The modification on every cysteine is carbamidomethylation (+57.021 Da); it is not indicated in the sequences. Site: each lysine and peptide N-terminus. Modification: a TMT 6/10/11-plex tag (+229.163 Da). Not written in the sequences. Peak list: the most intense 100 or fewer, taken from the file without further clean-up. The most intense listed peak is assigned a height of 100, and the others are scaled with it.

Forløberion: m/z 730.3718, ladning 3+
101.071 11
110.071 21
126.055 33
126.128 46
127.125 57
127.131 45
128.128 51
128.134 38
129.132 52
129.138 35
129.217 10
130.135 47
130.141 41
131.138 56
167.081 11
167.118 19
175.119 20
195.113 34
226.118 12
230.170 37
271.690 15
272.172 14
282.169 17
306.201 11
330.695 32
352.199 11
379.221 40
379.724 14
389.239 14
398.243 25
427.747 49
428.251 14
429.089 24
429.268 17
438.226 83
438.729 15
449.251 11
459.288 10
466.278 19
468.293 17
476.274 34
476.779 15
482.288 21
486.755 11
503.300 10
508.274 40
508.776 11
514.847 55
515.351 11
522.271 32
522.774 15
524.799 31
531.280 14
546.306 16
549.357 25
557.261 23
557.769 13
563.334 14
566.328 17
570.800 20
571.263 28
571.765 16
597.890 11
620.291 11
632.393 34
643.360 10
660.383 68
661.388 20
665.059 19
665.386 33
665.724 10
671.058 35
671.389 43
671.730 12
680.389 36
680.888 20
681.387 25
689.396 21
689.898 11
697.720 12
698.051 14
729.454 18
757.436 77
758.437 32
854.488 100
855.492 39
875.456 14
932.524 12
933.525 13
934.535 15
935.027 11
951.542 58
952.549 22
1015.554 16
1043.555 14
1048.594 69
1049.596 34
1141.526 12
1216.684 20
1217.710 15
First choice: RRS(ph)PS(ph)PAPPPPPPPPPR (confidence 0.99)
Modified residues: phosphorylation on S3 and phosphorylation on S5
Formula: C90[13C]4H152N27[15N]O28P2
Monoisotopic mass: 2188.0911 Da
Precursor mass error: +1.1 ppm
Explained intensity: 65%
Bonds covered: 11 of 16
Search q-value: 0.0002
Measured neutral mass: 2188.094 Da
Residues the ladder does not order: R1-R2, S3-S5, P6-A7
Assignments:
y1: 175.119
y2: 272.172
y4: 466.278
y5: 563.334
y5 2+: 282.169
y6: 660.383
y6 2+: 330.695
y7: 757.436
y7 2+: 379.221
y8: 854.488
y8 2+: 427.747
y9: 951.542
y9 2+: 476.274
y10: 1048.594
y10 2+: 524.799
y12: 1216.684
b2 2+: 271.690
b7 2+: 571.263
y3-NH3: 352.199
y4-NH3: 449.251
y5-NH3: 546.306
y6-NH3: 643.360
b3-H3PO4 2+: 306.201
b5-H3PO4 2+: 438.226
b6-H3PO4 2+: 486.755
b7-H3PO4 2+: 522.271
b8-H3PO4 2+: 570.800
PP-CO internal: 167.118
PP internal: 195.113
cleaved tag: 230.170
reporter: 126.128
reporter: 127.125
reporter: 127.131
reporter: 128.128
reporter: 128.134
reporter: 129.132
reporter: 129.138
reporter: 130.135
reporter: 130.141
reporter: 131.138
y7 2+ M+1: 379.724
y8 2+ M+1: 428.251
b5-H3PO4 2+ M+1: 438.729
y9 2+ M+1: 476.779
b7-H3PO4 2+ M+1: 522.774
b7 2+ M+1: 571.765
y6 M+1: 661.388
y7 M+1: 758.437
y8 M+1: 855.492
y9 M+1: 952.549
y10 M+1: 1049.596

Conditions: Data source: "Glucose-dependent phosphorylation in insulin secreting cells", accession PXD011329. Biological source: Rattus norvegicus. Recorded for this sample: strain: INS-1E; material: cell lysate; medium: Krebs-Ringer bicarbonate HEPES buffer; extract: TiO2 phosphopeptide-enriched; multiplexed conditions: high glucose 16.7 mM and low glucose 2.5 mM at 5, 30 and 60 min. Cleaved with trypsin. The mass spectrometer was LTQ Orbitrap Elite.